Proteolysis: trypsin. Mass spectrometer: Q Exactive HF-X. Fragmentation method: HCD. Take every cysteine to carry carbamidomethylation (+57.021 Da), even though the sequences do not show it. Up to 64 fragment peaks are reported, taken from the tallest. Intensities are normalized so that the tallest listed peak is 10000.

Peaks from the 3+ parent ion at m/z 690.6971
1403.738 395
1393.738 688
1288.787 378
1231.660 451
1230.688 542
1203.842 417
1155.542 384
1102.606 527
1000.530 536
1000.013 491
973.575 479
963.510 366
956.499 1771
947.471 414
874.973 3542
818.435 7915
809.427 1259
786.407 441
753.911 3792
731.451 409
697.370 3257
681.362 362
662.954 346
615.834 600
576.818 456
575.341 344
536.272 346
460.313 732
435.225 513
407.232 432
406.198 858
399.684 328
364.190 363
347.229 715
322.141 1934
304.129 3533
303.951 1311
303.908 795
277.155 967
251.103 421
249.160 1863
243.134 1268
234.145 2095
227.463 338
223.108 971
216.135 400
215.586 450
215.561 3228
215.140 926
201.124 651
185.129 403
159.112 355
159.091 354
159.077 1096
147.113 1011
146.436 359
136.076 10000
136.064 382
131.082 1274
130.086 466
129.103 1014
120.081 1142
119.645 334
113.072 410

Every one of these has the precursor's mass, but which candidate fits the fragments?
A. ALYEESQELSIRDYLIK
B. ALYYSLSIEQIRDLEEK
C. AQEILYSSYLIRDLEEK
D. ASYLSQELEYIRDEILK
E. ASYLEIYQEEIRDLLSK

Answer: E

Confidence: 0.99
Matched peaks: y1 at 147.11, y2 at 234.15, y3 at 347.23, y4 at 460.31, y5 at 575.34, y6 at 731.45, y8 at 973.58, y9 at 1102.61, y10 at 1230.69, y10++ at 615.83, y11 at 1393.74, y11++ at 697.37, y12++ at 753.91, y13++ at 818.44, y14++ at 874.97, y15++ at 956.50, y16++ at 1000.01, b2 at 159.08, b3 at 322.14, b4 at 435.23, y1-H2O at 129.10, y1-NH3 at 130.09, y2-H2O at 216.14, y13-H2O++ at 809.43, b3-H2O at 304.13, a2 at 131.08, a4 at 407.23, internal LS at 201.12, internal LE-CO at 215.14, internal SY-CO at 223.11, internal LE at 243.13, internal YL-CO at 249.16, internal SY at 251.10, internal YL at 277.16, internal SYL at 364.19, internal YLE at 406.20, immonium Y at 136.08